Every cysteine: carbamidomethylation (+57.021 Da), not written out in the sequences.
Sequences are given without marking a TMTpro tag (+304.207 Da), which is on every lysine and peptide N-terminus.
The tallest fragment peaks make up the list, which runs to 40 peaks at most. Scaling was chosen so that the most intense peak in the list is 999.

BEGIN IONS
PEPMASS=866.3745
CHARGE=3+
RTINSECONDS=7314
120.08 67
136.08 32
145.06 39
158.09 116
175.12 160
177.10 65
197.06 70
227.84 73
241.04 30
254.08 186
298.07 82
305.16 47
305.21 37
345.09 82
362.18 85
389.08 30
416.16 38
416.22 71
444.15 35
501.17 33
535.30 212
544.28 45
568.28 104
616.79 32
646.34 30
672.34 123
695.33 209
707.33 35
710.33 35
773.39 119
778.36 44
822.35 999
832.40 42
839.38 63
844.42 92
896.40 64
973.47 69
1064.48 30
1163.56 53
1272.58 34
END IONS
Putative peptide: M[Oxidation]EEEGVS[Phospho]VSEM[Oxidation]EATGAQGPSR
Assignment confidence: 0.80
Could also be: M[Oxidation]EEEGVSVS[Phospho]EM[Oxidation]EATGAQGPSR (0.20)
These differ only in where the modification sits.
Protein: Centromere protein T (CENPT, Q96BT3); Location: 337-357; Protein's organism: Homo sapiens
Fragment ions (top candidate): 158.09 is y1-NH3; 175.12 is y1; 305.21 is cleaved tag; 416.22 is y4; 544.28 is y5; 646.34 is b3-CH4SO; 672.34 is y7; 710.33 is b3; 773.39 is y8; 832.40 is b5-CH4SO; 839.38 is b4; 844.42 is y9; 896.40 is b5; 973.47 is y10; 1064.48 is b7-H3PO4; 1163.56 is b8-H3PO4; 1272.58 is y13-CH4SO

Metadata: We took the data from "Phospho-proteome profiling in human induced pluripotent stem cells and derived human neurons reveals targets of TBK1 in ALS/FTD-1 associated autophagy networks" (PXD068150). The sample material stems from Homo sapiens. Cell pellets lysed in guanidine HCl, reduced, alkylated, LysC/trypsin digested, TMTpro 18-plex labelled and pooled; TiO2 phosphopeptide enrichment with flow-through kept; high-pH reversed-phase fractionation; Orbitrap LC-MS/MS with HCD MS2. Sample details: method: TMTpro 18-plex, Orbitrap HCD MS2. The digesting enzyme was trypsin. Spectra were acquired by HCD fragmentation.